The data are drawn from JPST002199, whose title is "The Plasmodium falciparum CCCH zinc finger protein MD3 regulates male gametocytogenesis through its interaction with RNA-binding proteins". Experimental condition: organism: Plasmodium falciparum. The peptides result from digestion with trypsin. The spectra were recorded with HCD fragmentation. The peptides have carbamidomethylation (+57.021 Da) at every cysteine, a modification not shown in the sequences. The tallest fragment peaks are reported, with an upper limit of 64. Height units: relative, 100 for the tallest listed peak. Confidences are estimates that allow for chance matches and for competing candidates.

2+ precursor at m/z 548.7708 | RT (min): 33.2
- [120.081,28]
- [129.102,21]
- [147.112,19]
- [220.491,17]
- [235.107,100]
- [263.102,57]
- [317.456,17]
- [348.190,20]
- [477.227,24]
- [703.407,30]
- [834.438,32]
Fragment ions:
- y1 +K, 147.112
- y3 +SN, 348.190
- y4 +E, 477.227
- y6 +LI, 703.407
- y7 +M, 834.438
- b2 +DF, 263.102
- y1-H2O, 129.102
- a2, 235.107
- imm. F, 120.081
Top candidate: DFMLIESNK
Certainty: 0.99
Modified residues: none
Chemical formula: C48H77N11O16S
Explained intensity: 91%
Backbone bonds with an ion: 5 of 8
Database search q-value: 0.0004
Precursor neutral mass: 1095.527 Da
Order taken from the database: D1-F2, S7-N8